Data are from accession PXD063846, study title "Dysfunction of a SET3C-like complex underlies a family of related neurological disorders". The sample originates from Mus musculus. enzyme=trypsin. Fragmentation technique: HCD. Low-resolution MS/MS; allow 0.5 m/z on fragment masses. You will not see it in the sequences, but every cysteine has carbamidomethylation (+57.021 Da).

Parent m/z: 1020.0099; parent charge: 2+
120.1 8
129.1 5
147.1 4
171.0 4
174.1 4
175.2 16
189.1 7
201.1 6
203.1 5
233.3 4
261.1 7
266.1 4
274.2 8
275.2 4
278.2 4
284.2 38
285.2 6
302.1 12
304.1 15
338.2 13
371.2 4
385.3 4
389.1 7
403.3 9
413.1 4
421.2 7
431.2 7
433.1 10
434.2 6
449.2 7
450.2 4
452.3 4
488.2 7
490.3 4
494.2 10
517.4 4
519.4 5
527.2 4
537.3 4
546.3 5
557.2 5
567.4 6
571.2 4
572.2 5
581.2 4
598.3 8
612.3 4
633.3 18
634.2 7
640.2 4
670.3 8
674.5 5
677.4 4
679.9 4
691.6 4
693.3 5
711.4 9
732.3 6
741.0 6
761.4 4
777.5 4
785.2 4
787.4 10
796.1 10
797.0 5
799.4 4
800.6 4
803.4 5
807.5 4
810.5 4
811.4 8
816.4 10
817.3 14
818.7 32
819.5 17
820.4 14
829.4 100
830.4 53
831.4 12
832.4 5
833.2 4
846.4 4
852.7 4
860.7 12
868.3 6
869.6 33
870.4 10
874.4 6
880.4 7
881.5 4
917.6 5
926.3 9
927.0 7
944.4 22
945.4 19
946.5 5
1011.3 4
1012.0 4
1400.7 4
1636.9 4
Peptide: TSIFW[Trp->Kynurenin]NDVKDPVSIEER (prob. 0.75) or something else (prob. 0.25)
Peak labels: 120.1 = imm(F); 171.0 = b2-H2O; 175.2 = y1; 189.1 = b2; 274.2 = a3; 284.2 = b3-H2O; 302.1 = b3; 304.1 = y2; 421.2 = a4; 431.2 = b4-H2O; 433.1 = y3; 449.2 = b4; 546.3 = y4; 633.3 = y5; 634.2 = y5 isotope; 732.3 = y6; 796.1 = y13²⁺; 811.4 = y7-H2O; 829.4 = y7; 830.4 = y7 isotope; 868.3 = b7; 869.6 = y14²⁺; 926.3 = y15²⁺ or y8-H2O; 944.4 = y8; 1400.7 = y12